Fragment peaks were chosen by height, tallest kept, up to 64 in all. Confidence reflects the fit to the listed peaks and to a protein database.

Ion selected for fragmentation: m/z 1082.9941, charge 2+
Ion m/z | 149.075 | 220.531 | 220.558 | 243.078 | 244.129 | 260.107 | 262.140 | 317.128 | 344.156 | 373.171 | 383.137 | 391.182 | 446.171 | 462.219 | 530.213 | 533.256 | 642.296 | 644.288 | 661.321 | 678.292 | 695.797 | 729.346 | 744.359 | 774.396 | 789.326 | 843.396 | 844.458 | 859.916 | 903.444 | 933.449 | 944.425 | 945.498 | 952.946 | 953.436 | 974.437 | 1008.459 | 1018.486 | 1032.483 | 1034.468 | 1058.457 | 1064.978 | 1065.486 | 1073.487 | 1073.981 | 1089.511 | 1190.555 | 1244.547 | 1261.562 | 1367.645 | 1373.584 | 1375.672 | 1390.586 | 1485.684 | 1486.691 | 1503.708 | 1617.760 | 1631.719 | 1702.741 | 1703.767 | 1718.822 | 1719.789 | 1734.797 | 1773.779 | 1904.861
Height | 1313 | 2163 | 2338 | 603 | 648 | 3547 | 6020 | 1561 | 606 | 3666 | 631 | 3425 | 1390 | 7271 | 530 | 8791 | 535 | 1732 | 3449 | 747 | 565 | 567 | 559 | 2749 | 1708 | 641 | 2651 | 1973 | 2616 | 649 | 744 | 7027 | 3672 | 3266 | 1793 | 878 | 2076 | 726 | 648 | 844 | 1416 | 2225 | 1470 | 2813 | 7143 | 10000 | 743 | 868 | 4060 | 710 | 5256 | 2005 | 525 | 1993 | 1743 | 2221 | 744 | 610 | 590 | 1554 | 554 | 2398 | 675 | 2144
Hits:
#1 MQGETNQK(cm)TGEELQAAEDK, probability 75%
Precursor neutral mass: 2163.974 Da
Explained peaks:
262.140	y2 +DK
391.182	y3 +E
462.219	y4 +A
533.256	y5 +A
661.321	y6 +Q
774.396	y7 +L
903.444	y8 +E
1032.483	y9 +E
1089.511	y10 +G
1190.555	y11 +T
1719.789	y15
953.436	y17++ +GE
260.107	b2 +MQ
317.128	b3 +G
446.171	b4 +E
789.326	b7 +TNQ
1703.767	b15
244.129	y2-H2O
373.171	y3-H2O
644.288	y6-NH3
1486.691	y13-H2O
944.425	y17-H2O++
1008.459	y18-H2O++
243.078	b2-NH3
1058.457	b9-H2O
1073.981	p-H2O++
344.156	internal TNQ

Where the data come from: The analysed material came from Drosophila melanogaster. Sample conditions: material: flight muscle. The peptides come from proteins digested with trypsin. MS/MS on Q Exactive HF, fragmentation by HCD.